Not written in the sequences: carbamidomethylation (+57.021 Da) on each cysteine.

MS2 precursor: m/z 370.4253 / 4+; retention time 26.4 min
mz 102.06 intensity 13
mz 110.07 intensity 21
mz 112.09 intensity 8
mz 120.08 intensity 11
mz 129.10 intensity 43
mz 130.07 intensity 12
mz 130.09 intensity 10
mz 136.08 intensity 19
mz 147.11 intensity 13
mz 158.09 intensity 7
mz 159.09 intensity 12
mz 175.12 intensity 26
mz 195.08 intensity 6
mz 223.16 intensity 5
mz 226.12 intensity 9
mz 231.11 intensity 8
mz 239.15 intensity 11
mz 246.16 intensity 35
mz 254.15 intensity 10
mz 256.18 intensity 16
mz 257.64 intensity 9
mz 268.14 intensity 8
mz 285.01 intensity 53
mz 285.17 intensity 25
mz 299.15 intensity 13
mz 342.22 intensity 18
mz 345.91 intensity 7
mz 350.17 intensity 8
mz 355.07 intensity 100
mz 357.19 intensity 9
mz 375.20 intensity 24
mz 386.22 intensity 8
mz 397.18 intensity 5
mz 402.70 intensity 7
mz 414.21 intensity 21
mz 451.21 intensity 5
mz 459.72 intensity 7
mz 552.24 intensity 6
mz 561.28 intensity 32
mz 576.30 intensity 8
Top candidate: RQEM(+15.99)NDKWEAR - high, 99%
Calculated mass: 1477.6732 Da | Backbone bonds with an ion: 8 of 10 | From protein: Spectrin beta chain, erythrocytic (Sptb, P15508) | Position in protein: 1982-1992 | Measured neutral mass: 1477.672 Da | Order taken from the database: R1-Q2, D6-K7
Interpreted peaks: {"102.06": "imm. E", "112.09": "imm. R-NH3", "158.09": "y1-NH3", "159.09": "imm. W", "175.12": "y1", "246.16": "y2", "268.14": "b2-NH3", "285.17": "b2", "357.19": "y3-H2O", "375.20": "y3", "386.22": "a3", "397.18": "b3-NH3", "402.70": "y6++", "414.21": "b3", "451.21": "y7-NH3++", "459.72": "y7++", "561.28": "y4"}

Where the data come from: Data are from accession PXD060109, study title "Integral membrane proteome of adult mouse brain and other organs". The material is from Mus musculus. Experimental condition: genotype: wild type; material: spleen; extract: integral membrane fraction (carbonate-extracted); time: adult. Proteolysis was carried out with trypsin.